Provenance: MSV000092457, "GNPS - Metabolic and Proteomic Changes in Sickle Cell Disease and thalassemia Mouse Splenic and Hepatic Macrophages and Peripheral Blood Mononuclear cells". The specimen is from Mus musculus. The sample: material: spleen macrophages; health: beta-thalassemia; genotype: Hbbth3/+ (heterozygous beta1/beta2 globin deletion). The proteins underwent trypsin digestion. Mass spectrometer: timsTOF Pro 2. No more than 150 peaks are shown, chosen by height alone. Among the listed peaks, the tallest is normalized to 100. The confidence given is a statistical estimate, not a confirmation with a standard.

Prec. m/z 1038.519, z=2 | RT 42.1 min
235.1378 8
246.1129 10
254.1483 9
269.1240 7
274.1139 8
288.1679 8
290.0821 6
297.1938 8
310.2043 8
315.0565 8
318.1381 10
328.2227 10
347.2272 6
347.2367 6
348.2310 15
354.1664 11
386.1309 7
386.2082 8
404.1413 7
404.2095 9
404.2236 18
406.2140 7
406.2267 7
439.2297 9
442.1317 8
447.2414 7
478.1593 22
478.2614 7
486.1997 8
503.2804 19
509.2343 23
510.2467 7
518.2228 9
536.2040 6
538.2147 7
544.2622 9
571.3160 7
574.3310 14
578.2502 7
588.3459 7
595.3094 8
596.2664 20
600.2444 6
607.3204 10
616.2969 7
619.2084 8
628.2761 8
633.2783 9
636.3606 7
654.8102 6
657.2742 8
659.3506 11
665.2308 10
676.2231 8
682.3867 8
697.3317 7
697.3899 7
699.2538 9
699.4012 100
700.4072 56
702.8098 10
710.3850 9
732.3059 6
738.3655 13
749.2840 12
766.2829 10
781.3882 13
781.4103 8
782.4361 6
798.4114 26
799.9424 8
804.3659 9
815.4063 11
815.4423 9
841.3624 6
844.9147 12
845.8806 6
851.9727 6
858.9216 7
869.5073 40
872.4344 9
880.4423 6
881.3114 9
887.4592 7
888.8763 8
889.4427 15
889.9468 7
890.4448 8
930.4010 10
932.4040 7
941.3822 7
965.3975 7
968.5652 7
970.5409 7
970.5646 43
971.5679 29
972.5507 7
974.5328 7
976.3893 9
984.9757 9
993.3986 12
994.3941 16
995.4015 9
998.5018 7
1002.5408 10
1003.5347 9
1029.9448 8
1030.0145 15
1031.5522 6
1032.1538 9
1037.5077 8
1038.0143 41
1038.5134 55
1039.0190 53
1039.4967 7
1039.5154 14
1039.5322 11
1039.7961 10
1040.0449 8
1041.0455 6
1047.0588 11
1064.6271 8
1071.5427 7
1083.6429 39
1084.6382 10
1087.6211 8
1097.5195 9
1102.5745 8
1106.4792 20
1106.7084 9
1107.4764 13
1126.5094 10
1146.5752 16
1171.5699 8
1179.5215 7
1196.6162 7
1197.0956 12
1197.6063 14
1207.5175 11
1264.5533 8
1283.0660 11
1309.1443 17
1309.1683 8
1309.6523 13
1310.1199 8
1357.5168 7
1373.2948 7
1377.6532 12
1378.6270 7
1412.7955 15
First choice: M[Oxidation]DSQWTDLLTGIPVVQEK 99%
Mods: oxidation on M1
Calculated mass: 2075.0245 Da
Intensity explained: 35%
Cleavages seen: 9 of 17
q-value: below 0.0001
Protein: Nesprin-1 (Syne1, Q6ZWR6)
Residues whose order the peaks leave open: M1-Q4, T6-L8, P13-V14, Q16-K18
Interpreted peaks:
int. LLT	328.22
y3-H2O	386.21
y3	404.21
b4	478.16
y4	503.28
b5-CH4SO	600.24
y6	699.40
y6 M+1	700.41
y14^2+	799.94
y8	869.51
a8	965.40
y9	970.56
y9 M+1	971.57
b8	993.40
p-NH3^2+	1030.01
p^2+	1038.51
p^2+ M+1	1039.02
p^2+ M+2	1039.52
y10	1083.64
y10 M+1	1084.64
b9	1106.48
b9 M+1	1107.48
b10	1207.52
b11	1264.55
y13	1412.80